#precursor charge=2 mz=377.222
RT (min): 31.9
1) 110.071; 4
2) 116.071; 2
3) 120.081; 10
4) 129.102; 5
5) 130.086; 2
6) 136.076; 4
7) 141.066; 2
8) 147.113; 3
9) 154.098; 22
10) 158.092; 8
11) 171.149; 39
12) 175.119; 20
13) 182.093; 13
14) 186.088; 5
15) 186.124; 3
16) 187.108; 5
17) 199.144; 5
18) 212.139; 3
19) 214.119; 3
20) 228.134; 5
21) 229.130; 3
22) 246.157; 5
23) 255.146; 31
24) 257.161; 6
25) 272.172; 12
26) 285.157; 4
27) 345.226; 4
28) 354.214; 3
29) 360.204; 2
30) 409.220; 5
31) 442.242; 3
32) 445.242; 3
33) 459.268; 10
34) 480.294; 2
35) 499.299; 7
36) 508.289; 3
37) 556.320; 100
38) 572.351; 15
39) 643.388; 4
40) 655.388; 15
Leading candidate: LGTHVAR
How sure: 90%
Modifications: none
Theoretical neutral mass: 752.4293 Da
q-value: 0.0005
Labelled peaks:
1) 110.071; 4 imm(H)
2) 116.071; 2 none
3) 120.081; 10 none
4) 129.102; 5 none
5) 130.086; 2 none
6) 136.076; 4 none
7) 141.066; 2 none
8) 147.113; 3 none
9) 154.098; 22 none
10) 158.092; 8 y1-NH3
11) 171.149; 39 none
12) 175.119; 20 y1
13) 182.093; 13 none
14) 186.088; 5 none
15) 186.124; 3 none
16) 187.108; 5 none
17) 199.144; 5 none
18) 212.139; 3 none
19) 214.119; 3 none
20) 228.134; 5 none
21) 229.130; 3 y2-NH3
22) 246.157; 5 y2
23) 255.146; 31 none
24) 257.161; 6 none
25) 272.172; 12 none
26) 285.157; 4 none
27) 345.226; 4 y3
28) 354.214; 3 none
29) 360.204; 2 none
30) 409.220; 5 b4
31) 442.242; 3 none
32) 445.242; 3 none
33) 459.268; 10 none
34) 480.294; 2 a5
35) 499.299; 7 none
36) 508.289; 3 b5
37) 556.320; 100 none
38) 572.351; 15 none
39) 643.388; 4 none
40) 655.388; 15 none

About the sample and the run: Material from Mycobacterium tuberculosis H37Rv was analysed. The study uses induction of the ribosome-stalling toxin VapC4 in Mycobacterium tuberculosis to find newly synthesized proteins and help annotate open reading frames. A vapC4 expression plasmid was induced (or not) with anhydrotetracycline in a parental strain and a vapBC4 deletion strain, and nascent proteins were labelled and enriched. Proteins were proteolysed with trypsin. These spectra were measured on Orbitrap Eclipse.